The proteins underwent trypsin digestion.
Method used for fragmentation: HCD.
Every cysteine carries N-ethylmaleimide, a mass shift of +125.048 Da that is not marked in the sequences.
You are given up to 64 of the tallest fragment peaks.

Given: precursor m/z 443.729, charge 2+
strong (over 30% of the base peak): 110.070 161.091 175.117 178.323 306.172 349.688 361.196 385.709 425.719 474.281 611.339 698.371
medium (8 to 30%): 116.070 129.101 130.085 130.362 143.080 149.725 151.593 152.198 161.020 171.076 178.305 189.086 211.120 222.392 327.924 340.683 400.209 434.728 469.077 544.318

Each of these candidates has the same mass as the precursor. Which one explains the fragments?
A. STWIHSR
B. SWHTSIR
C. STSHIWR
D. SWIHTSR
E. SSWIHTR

Answer: C
Matched b and y ions stand at 5 for A, 2 for B, 9 for C, 2 for D and 2 for E.

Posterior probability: 99%
Fragment matches: 698.371: y5, 349.688: y5(2+), 474.281: y3, 306.172: y4(2+), 361.196: y2, 611.339: y4, 110.070: immonium H, 175.117: y1, 161.091: a2, 189.086: b2, 400.209: y6(2+), 434.728: precursor-H2O(2+), 340.683: y5-H2O(2+), 171.076: b2-H2O